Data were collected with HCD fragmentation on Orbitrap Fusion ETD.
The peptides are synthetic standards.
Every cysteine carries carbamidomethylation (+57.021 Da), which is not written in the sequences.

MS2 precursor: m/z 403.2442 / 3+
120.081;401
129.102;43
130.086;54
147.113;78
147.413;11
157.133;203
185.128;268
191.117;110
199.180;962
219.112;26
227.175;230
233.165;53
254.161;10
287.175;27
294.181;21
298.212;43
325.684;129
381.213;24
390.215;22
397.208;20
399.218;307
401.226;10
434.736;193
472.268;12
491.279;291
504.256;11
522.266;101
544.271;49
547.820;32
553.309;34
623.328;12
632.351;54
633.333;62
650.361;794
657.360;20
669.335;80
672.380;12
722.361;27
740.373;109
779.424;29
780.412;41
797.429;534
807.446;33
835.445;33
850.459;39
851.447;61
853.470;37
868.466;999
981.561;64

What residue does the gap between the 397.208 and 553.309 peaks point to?
The spacing of 156.101 matches arginine (R), whose residue mass is 156.101.

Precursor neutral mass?
First m/z − 1.00728, then × 3: 1206.711 Da.

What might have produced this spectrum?
IIIAFPRSYK
Match confidence: confident

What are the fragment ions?
868.466 = y7; 199.180 = a2; 650.361 = y5; 797.429 = y6; 120.081 = Imm-F; 399.218 = y6(2+); 491.279 = y8(2+); 185.128 = IA internal; 227.175 = b2; 157.133 = IA-28 internal; 434.736 = y7(2+); 325.684 = y5(2+); 191.117 = AF-28 internal; 147.113 = y1; 633.333 = y5-17; 851.447 = y7-17; 632.351 = y5-18; 130.086 = y1-17; 129.102 = y1-18; 298.212 = IIA internal; 850.459 = y7-18; 553.309 = y4; 547.820 = y9(2+); 779.424 = y6-18; 219.112 = AF internal; 390.215 = y6-18(2+); 397.208 = y3; 472.268 = AFPR internal; 504.256 = PRSY internal; 254.161 = PR internal; 401.226 = FPR internal

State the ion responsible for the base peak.
The signal at m/z 868.466 is annotated y7: the last 7 residues (AFPRSYK), charge 1+.